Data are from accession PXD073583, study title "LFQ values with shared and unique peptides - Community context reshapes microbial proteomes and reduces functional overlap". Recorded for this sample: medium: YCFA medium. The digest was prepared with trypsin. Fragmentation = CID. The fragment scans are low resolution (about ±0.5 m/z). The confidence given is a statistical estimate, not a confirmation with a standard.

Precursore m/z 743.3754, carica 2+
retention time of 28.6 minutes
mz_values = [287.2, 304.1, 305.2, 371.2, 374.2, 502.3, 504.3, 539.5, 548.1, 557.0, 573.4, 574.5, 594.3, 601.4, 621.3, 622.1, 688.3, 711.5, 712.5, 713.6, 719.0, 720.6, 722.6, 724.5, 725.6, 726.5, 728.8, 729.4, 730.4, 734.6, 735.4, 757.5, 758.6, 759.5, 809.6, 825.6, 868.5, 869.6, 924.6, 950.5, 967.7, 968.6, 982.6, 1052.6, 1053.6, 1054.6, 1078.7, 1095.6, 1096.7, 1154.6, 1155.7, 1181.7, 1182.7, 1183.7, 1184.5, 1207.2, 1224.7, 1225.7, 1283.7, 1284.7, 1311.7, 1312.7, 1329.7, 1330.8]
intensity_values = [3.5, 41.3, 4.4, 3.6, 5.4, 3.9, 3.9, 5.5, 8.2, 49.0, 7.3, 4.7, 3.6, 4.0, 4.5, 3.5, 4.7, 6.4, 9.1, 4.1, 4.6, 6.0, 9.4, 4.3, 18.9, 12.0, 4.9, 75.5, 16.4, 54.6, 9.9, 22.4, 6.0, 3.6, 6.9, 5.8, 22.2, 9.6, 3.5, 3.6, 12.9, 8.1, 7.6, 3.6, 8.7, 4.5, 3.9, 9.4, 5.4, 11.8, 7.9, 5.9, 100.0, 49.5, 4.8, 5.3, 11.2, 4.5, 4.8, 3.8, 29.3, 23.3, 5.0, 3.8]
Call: MLEQVRPQAEER, very high, 99%
PTMs: none
Chemical formula: C61H104N20O21S
Monoisotopic mass: 1484.7406 Da
Error: -2.9 ppm
Cleavages seen: 9 of 11
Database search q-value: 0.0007
Species: Butyrivibrio fibrisolvens
Neutral mass: 1484.736 Da
Stretches of unproven order: M1-L2, P7-Q8
Peak assignments: 287.2 (y2-NH3) | 304.1 (y2) | 374.2 (b3) | 502.3 (b4) | 504.3 (y4) | 557.0 (y9++) | 573.4 (a5) | 601.4 (b5) | 621.3 (y10++) | 711.5 (y6-H2O) | 729.4 (y6) | 730.4 (y6 isotope) | 734.6 (precursor-H2O++) | 757.5 (b6) | 758.6 (b6 isotope) | 868.5 (y7-NH3) | 869.6 (y7-NH3 isotope) | 982.6 (b8) | 1053.6 (b9) | 1054.6 (b9 isotope) | 1095.6 (y9-NH3) | 1096.7 (y9-NH3 isotope) | 1154.6 (a10) | 1182.7 (b10) | 1183.7 (b10 isotope) | 1224.7 (y10-NH3) | 1225.7 (y10-NH3 isotope) | 1283.7 (a11) | 1311.7 (b11) | 1312.7 (b11 isotope)